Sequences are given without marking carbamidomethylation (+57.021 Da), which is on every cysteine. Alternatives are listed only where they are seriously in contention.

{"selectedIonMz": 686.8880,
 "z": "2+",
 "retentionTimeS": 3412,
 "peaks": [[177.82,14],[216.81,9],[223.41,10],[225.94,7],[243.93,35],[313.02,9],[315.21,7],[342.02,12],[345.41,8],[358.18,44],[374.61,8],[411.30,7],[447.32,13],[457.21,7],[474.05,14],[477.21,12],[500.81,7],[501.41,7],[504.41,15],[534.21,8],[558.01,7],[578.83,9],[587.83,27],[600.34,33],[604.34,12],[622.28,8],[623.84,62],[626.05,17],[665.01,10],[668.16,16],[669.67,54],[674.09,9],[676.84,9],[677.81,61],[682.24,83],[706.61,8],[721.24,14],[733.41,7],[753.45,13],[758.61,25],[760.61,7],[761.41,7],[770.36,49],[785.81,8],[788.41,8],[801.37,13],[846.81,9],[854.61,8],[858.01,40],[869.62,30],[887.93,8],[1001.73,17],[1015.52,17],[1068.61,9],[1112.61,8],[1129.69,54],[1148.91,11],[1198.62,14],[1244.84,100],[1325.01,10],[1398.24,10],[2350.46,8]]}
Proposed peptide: GAPFMVAVNKNPK (prob. 99%)
Modified residues: none
Formula: C62H101N17O16S
Theoretical neutral mass: 1371.7333 Da
Intensity explained: 42%
Species: Desulfonema magnum
Peak identities:
225.94: b3
243.93: y2
358.18: y3
500.81: y9²⁺
504.41: b5
600.34: y5
674.09: b7
677.81: precursor-H2O²⁺
753.45: y7-NH3
770.36: y7
869.62: y8
1015.52: b10
1112.61: b11-NH3
1129.69: b11
1198.62: a12
1244.84: y11

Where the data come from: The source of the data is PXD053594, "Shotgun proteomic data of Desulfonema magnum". The sample was obtained from Desulfonema magnum str. Montpellier. Sample details: material: cells; medium: fumarate; extract: whole-cell lysate, in-solution tryptic digest (shotgun). Proteins were digested with trypsin. Acquisition was done on Bruker Daltonics amaZon series. Expect fragment mass errors of up to 0.5 m/z.